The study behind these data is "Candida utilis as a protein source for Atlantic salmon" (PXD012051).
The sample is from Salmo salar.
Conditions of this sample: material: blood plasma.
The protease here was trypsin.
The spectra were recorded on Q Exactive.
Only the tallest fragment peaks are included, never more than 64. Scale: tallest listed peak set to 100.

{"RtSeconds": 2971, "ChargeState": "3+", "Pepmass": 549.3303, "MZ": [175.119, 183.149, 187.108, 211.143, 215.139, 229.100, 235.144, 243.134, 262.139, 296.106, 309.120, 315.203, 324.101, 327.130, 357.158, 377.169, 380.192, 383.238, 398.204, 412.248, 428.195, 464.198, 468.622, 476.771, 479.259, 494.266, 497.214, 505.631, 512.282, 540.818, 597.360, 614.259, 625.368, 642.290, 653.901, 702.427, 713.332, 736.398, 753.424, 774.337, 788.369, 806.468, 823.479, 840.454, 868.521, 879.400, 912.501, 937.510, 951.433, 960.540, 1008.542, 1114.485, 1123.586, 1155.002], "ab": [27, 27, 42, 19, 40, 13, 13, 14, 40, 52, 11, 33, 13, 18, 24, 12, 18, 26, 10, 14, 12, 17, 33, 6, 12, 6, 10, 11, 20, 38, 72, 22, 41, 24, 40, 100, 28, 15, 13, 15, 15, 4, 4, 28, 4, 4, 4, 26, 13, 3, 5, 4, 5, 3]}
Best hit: LEPLIKEHIELRR, 99%
Mods: none | Molecular formula: C74H128N22O20 | Monoisotopic mass: 1644.9675 Da | Precursor error: +0.9 ppm | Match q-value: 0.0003 | Order not fixed by the main ion series: L1-E2, H8-R12
Fragment assignments:
  175.119 y1+ +R
  476.771 y7++
  540.818 y8++ +K
  597.360 y9++ +I
  653.901 y10++ +L
  702.427 y11++ +P
  468.622 y11+++
  243.134 b2+ +LE
  412.248 b7++
  806.468 b7-NH3+
  215.139 a2+
  380.192 internal EHI